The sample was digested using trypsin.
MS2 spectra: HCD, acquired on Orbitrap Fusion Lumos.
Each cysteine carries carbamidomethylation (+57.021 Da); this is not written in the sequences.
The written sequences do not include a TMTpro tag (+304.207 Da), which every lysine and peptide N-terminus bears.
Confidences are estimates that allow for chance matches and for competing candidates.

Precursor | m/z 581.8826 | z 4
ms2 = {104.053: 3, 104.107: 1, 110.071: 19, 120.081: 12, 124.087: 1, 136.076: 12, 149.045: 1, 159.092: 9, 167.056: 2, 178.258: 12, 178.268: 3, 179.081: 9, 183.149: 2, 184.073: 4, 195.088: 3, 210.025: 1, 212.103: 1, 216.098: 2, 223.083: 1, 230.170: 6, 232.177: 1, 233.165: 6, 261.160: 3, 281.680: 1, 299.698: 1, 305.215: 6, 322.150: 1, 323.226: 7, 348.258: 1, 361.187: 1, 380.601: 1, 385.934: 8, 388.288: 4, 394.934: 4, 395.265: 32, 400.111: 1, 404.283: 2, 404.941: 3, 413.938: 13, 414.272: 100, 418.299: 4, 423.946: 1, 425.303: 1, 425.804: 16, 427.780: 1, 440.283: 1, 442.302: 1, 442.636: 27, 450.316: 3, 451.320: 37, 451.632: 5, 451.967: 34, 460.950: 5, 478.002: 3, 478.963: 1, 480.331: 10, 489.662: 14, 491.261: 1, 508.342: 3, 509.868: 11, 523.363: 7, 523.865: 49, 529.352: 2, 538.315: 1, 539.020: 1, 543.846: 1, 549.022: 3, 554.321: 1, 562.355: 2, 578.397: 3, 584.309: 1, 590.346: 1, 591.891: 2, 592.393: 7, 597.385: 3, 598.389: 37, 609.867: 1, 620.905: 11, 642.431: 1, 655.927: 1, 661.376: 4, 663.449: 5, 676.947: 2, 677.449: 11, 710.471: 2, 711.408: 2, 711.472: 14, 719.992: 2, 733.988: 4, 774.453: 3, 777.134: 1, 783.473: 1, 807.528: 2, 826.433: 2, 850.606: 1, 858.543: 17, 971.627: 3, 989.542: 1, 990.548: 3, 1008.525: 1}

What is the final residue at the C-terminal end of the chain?
Lysine, written K.

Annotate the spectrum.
{"y1+ +K": 451.320, "y2+ +F": 598.389, "y2++": 299.698, "y3+ +L": 711.472, "y4+ +F": 858.543, "y5+ +I": 971.627, "b1+ +L": 418.299, "b2+ +K": 850.606, "b2++": 425.804, "b4++ +PV": 523.865, "b5++ +H": 592.393, "b5+++": 395.265, "b6++ +G": 620.905, "b6+++": 414.272, "b7++ +L": 677.449, "b7+++": 451.967, "b8++ +I": 733.988, "b8+++": 489.662, "b9++ +F": 807.528, "internal HG": 195.088, "internal IF-CO": 233.165, "internal IF": 261.160, "immonium H": 110.071, "immonium F": 120.081, "whole tag": 305.215}

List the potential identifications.
LKPVHGLIFLFK
Confidence: 99%